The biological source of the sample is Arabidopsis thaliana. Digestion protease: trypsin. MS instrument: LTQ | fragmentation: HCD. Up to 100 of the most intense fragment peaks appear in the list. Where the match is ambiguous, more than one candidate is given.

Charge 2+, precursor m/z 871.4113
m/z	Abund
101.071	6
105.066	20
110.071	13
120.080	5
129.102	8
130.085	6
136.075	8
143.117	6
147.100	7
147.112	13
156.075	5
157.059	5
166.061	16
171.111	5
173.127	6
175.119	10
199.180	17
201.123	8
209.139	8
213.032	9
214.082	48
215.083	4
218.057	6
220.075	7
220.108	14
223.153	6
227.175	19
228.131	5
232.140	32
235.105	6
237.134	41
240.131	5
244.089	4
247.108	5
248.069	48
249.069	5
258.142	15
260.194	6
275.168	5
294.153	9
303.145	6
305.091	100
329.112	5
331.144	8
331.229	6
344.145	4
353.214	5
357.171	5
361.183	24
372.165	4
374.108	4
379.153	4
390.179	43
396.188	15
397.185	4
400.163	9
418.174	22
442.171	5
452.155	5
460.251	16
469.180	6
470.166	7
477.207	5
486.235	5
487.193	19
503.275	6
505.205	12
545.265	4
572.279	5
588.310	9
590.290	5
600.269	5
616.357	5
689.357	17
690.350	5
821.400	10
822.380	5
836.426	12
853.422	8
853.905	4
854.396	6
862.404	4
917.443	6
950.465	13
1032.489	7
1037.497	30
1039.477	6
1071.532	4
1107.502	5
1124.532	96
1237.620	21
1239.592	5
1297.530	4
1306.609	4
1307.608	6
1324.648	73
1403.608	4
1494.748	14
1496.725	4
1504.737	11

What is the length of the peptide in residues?
The peptide is 16 residues long.

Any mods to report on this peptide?
Reportable modification: yes; carbamidomethylation on C2.

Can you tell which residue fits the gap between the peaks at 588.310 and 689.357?
Subtraction gives 101.047, which matches the residue mass of threonine (T) (101.048).

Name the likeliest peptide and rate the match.
1) SC(cam)GISISSNFTQVEGR - 99%

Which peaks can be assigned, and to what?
{"175.119": "y1 +R", "232.140": "y2 +G", "361.183": "y3 +E", "460.251": "y4 +V", "588.310": "y5 +Q", "689.357": "y6 +T", "836.426": "y7 +F", "950.465": "y8 +N", "1037.497": "y9 +S", "1124.532": "y10 +S", "1237.620": "y11 +I", "1324.648": "y12 +S", "1494.748": "y14 +GI", "248.069": "b2 +SC(cam)", "305.091": "b3 +G", "418.174": "b4 +I", "505.205": "b5 +S", "1107.502": "y10-NH3", "1307.608": "y12-NH3", "400.163": "b4-H2O", "487.193": "b5-H2O", "220.075": "a2", "390.179": "a4", "862.404": "parent-H2O++", "143.117": "int(GI-CO)", "171.111": "int(GI)", "173.127": "int(IS-CO)", "201.123": "int(IS)", "218.057": "int(C(cam)G)", "331.144": "int(C(cam)GI)", "101.071": "Q immonium", "120.080": "F immonium"}

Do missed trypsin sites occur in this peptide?
Zero.

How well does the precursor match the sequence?
The calculated value is m/z 871.4123, and the resulting error is -1.2 ppm.